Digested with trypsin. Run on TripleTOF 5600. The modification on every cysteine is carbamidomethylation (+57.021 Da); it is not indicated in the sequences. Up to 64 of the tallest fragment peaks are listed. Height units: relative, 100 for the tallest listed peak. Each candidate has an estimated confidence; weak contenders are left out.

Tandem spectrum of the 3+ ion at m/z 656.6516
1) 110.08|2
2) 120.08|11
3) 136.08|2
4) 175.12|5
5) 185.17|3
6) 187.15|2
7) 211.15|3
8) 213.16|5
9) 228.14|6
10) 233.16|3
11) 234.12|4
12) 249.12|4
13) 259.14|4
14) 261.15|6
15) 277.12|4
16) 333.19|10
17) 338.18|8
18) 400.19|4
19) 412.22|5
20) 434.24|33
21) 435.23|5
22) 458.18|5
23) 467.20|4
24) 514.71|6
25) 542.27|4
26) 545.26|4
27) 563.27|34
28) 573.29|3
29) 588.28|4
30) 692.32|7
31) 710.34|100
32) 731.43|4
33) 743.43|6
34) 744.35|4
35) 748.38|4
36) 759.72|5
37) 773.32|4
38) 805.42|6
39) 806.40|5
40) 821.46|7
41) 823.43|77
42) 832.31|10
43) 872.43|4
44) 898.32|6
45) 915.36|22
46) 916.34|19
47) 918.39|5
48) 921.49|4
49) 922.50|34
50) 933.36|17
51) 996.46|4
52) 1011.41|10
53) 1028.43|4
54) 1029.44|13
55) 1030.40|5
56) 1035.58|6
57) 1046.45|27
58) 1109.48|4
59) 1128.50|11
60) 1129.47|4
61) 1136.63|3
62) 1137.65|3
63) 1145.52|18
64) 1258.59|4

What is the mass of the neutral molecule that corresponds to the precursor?
Subtract 1.00728 from the m/z and multiply the result by 3: 1966.933 Da.

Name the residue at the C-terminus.
R, arginine.

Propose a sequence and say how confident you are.
LNEGCEETLVLFETGTR [secure]

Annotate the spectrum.
333.19 y3, 434.24 y4, 563.27 y5, 710.34 y6, 823.43 y7, 412.22 y7^2, 922.50 y8, 1035.58 y9, 1136.63 y10, 806.40 y14^2, 228.14 b2, 832.31 b7, 933.36 b8, 1046.45 b9, 1145.52 b10, 1258.59 b11, 259.14 y2-NH3, 545.26 y5-H2O, 805.42 y7-H2O, 915.36 b8-H2O, 916.34 b8-NH3, 1028.43 b9-H2O, 1029.44 b9-NH3, 1128.50 b10-NH3, 213.16 int(LV), 249.12 int(FE-CO), 277.12 int(FE), 120.08 imm(F)

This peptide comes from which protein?
LY6/PLAUR domain containing 4 (LYPD4, D3K5J4), residues 57 to 73.

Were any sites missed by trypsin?
Missed cleavages: none.

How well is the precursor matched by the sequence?
Error in ppm: +1.2 (calculated m/z 656.6508).